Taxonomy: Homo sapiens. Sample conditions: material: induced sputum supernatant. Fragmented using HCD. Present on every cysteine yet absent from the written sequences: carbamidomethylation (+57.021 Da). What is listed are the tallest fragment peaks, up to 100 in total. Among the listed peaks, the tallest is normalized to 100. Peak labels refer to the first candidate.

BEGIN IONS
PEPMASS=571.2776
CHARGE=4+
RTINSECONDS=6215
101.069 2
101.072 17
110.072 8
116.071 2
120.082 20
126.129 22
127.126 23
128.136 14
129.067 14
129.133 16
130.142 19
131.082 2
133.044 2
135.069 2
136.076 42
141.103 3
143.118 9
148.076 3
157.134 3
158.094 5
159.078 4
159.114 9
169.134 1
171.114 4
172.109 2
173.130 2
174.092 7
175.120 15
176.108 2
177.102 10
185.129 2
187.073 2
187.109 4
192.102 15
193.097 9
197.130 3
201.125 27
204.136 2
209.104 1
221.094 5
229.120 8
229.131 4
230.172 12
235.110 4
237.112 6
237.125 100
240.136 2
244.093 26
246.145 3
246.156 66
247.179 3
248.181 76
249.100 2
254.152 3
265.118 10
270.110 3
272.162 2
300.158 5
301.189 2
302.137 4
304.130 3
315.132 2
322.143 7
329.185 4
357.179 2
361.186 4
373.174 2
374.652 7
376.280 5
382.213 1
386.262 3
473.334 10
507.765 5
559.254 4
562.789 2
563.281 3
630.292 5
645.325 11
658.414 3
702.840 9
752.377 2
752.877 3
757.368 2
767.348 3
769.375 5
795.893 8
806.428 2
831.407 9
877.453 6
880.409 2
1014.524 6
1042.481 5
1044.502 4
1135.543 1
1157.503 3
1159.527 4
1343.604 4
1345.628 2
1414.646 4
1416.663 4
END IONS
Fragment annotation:
y8	877.45
y9	1014.52
y9²⁺	507.77
y11²⁺	645.33
y12²⁺	702.84
y13²⁺	752.38
y14²⁺	795.89
y15²⁺	831.41
b2	265.12
b3	322.14
y2-NH3²⁺	116.07
y3-H2O	386.26
y10-H2O²⁺	562.79
y10-NH3²⁺	563.28
b3-H2O	304.13
a2	237.13
internal ADL	300.16
internal SVD	302.14
immonium Q	101.07
immonium H	110.07
immonium F	120.08
immonium Y	136.08
y13²⁺+i	752.88
Ranked matches:
1) TYGADLASVDFQHASEDARKT (confidence 90%)
Elemental formula: C97H148N28O36 | Theoretical neutral mass: 2281.0611 Da | Precursor mass error: +8.8 ppm | Bond coverage: 9 of 20 | Protein match: Leukocyte elastase inhibitor (SERPINB1, P30740) | Location: 111-131 | Species: Homo sapiens | Order not fixed by the main ion series: T1-Y2, A4-L6, F11-Q12, A14-T21